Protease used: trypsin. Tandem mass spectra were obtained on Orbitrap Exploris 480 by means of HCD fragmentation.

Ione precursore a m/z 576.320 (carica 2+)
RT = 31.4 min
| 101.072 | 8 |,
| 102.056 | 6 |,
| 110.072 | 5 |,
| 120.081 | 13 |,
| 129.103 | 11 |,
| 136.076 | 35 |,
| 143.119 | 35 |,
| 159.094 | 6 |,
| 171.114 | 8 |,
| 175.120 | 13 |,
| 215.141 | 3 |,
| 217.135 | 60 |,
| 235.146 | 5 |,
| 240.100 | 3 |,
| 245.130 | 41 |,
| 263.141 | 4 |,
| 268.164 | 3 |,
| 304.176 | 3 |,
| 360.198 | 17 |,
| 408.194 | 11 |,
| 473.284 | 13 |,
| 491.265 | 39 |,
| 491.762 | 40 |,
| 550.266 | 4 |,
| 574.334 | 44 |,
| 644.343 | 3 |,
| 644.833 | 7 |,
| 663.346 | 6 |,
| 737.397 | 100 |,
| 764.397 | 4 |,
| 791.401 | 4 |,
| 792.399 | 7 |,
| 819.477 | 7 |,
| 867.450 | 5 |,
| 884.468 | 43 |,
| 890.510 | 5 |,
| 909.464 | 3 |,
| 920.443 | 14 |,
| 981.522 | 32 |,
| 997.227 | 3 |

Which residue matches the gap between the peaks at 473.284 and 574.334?
Spacing 101.050 -> threonine (T), residue mass 101.048.

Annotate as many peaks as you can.
* 737.40 = y6
* 217.14 = PF-CO internal
* 574.33 = y5
* 884.47 = y7
* 245.13 = PF internal
* 491.76 = y8++ isotope
* 491.27 = y8++
* 136.08 = Imm-Y
* 143.12 = a2
* 981.52 = y8
* 360.20 = y3
* 120.08 = Imm-F
* 473.28 = y4
* 175.12 = y1
* 408.19 = PFY internal
* 171.11 = b2
* 101.07 = Imm-Q
* 867.45 = y7-NH3
* 215.14 = TI internal
* 268.16 = b3

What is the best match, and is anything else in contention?
GIPFYTIGQR
Assignment confidence: 90%

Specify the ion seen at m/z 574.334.
Identity of m/z 574.334: y5 - the last 5 residues (TIGQR), charge 1+.

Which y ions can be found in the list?
y1, y3, y4, y5, y6, y7 and y8.